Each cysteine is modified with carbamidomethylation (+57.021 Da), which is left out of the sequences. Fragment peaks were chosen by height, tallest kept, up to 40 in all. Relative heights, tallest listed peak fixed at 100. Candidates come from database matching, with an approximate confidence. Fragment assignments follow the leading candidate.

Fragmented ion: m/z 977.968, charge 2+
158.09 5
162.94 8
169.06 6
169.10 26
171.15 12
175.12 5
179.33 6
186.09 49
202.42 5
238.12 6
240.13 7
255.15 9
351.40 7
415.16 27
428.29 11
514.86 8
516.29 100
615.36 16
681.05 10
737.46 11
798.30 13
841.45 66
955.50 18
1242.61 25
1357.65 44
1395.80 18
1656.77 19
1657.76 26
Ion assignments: y4 = 516.29, y7 = 841.45, b2 = 186.09, y12 = 1357.65, int. PAMD = 415.16, int. PA = 169.10, y15 isotope = 1657.76, y11 = 1242.61, y15 = 1656.77, y8 = 955.50, y5 = 615.36, y2-NH3 = 255.15, b2-NH3 = 169.06, y1 = 175.12, a2 = 158.09
Ranked matches:
1) ANIPAMDTGENPEVPFPR (99%)
Modifications: none
Molecular formula: C85H131N23O28S
Calculated mass: 1953.9255 Da
Intensity explained: 79%
Bond coverage: 9 of 17
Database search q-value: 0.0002
Neutral mass: 1953.921 Da

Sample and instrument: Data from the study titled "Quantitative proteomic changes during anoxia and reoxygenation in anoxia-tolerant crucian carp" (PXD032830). Conditions of this sample: organism: Carassius carassius. enzyme=trypsin. The measurements were made on Q Exactive.